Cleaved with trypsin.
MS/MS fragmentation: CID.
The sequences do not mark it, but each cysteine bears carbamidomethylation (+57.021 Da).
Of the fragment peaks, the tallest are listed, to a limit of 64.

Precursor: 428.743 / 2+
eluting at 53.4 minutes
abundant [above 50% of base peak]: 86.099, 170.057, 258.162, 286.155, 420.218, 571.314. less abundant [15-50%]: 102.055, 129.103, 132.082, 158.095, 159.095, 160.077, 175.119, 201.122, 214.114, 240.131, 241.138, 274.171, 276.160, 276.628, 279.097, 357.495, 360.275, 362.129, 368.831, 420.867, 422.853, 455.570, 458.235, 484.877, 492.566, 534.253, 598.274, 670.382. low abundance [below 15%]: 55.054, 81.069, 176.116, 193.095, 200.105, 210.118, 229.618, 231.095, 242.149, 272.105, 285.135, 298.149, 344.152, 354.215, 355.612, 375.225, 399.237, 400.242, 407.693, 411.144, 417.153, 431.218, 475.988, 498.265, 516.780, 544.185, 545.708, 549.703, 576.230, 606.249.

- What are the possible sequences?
  1) WVLPGER (highly likely)

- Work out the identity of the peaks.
  175.119: y1+
458.235: y4+
229.618: y4++
571.314: y5+
670.382: y6+
286.155: b2+
399.237: b3+
158.095: y1-NH3+
344.152: y3-NH3+
258.162: a2+
420.218: prec-NH3++
86.099: immonium L/I
102.055: immonium E